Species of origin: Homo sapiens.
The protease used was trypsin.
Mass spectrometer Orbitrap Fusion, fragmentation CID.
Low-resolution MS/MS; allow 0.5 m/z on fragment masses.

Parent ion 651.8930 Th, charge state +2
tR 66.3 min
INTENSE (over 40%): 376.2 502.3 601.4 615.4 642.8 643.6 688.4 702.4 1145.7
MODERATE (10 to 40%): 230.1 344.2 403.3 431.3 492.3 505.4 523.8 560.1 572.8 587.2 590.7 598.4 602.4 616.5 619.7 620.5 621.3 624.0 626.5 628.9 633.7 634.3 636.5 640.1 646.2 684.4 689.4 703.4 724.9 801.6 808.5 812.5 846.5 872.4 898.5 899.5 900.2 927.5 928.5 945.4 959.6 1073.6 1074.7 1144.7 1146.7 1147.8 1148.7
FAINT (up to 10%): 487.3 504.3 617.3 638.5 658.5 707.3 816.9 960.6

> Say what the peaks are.
mz,ion
376.2,y1 +K(tmt)
504.3,y2 +Q
601.4,y3 +P
688.4,y4 +S
801.6,y5 +I
872.4,y6 +A
959.6,y7 +S
344.2,b1 +(tmt)-N
431.3,b2 +S
502.3,b3 +A
615.4,b4 +I
702.4,b5 +S
927.5,b7 +PQ
487.3,y2-NH3
684.4,b5-H2O
403.3,a2
642.8,prec-H2O++
602.4,y3 iso1
616.5,b4 iso1
689.4,y4 iso1
703.4,b5 iso1
960.6,y7 iso1

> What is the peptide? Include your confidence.
(tmt)-NSAISPQK(tmt)
Probability correct: 99%

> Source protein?
Zinc finger protein 644 (ZNF644, Q9H582), residues 1185 to 1192.

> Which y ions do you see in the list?
y1, y2, y3, y4, y5, y6 and y7.

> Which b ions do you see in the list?
b1, b2, b3, b4, b5 and b7.